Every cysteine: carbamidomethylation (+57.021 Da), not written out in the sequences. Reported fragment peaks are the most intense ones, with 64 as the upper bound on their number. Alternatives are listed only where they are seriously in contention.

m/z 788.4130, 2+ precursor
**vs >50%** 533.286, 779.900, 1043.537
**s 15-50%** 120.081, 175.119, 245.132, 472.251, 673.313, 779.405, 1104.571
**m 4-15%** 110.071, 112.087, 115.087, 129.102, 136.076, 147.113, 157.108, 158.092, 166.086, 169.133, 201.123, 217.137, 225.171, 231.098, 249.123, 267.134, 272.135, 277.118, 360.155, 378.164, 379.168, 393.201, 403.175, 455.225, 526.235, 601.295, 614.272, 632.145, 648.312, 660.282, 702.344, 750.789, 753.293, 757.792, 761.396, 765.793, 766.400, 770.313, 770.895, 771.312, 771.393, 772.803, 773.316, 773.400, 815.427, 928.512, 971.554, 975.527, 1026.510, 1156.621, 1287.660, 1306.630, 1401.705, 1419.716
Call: RLSDETLLDIMNR
Estimated confidence: high, 99%
Modifications: none
Mass error: +1.8 ppm
Share of listed intensity explained: 71%
Protein match: Hexokinase-1 (HK1, P27595)
Organism: Bos taurus
Precursor neutral mass: 1574.811 Da
Peptide ends: one end was not made by the enzyme
Annotation:
* 779.900 = p-NH3^2
* 1043.537 = b9
* 533.286 = y4
* 472.251 = b4
* 1104.571 = y9
* 175.119 = y1
* 779.405 = p-H2O^2
* 245.132 = IM internal
* 1419.716 = y12
* 1026.510 = b9-NH3
* 217.137 = IM-CO internal
* 272.135 = y2-NH3
* 1156.621 = b10
* 975.527 = y8
* 1401.705 = b12
* 1306.630 = y11
* 815.427 = b7
* 157.108 = y1-H2O
* 1287.660 = b11
* 455.225 = b4-NH3
* 601.295 = b5
* 928.512 = b8
* 112.087 = R-NH3 immonium
* 403.175 = y3-NH3
* 648.312 = y5
* 201.123 = LS internal
* 702.344 = b6
* 761.396 = y6
* 158.092 = y1-NH3
* 231.098 = ET internal

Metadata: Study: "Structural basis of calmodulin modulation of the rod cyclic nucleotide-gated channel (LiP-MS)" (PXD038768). Material from Bos taurus was analysed. Sample details: material: rod outer segment membranes. Enzyme used for proteolysis: trypsin. The fragmentation method was HCD, and the measurements were made on Orbitrap Exploris 480.